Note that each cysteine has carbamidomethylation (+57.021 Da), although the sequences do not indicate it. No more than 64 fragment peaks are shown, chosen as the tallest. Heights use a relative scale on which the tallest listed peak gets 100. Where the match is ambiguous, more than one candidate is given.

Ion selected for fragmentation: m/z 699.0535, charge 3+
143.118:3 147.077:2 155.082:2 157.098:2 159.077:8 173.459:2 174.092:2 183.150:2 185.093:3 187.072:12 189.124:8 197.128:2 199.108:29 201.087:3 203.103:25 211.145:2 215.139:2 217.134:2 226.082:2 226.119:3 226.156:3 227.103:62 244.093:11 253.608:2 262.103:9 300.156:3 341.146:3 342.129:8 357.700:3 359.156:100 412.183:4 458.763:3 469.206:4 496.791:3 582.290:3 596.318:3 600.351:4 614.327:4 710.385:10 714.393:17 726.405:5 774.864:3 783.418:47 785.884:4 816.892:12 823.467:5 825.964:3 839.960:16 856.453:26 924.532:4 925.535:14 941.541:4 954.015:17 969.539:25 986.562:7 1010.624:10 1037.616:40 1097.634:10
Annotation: [(189.12, "y2 +AV"), (185.09, "b2 +SP"), (614.33, "b6"), (856.45, "b8 +LE"), (969.54, "b9 +I"), (1097.63, "b10 +K"), (783.42, "b15²⁺"), (839.96, "b16²⁺ +L"), (954.02, "b18²⁺ +ID"), (596.32, "b6-H2O"), (710.39, "b7-NH3"), (157.10, "a2"), (941.54, "a9"), (300.16, "int. ADL"), (412.18, "int. PQAD")]
Likeliest peptide: SPRTATLEIKGPQADLIDAV
Confidence: 90%
Modified residues: none | Intensity explained: 29% | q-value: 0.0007 | Protein: Protein mono-ADP-ribosyltransferase PARP9 (Parp9, Q8CAS9) | Protein positions: 586-605 | Taxon: Mus musculus | Residues the ladder does not order: S1-P2, R3-T6, L7-E8, G11-D15, I17-D18, A19-V20

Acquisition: These peptides were analyzed without prior protease digestion. Instrument for these spectra: Q Exactive.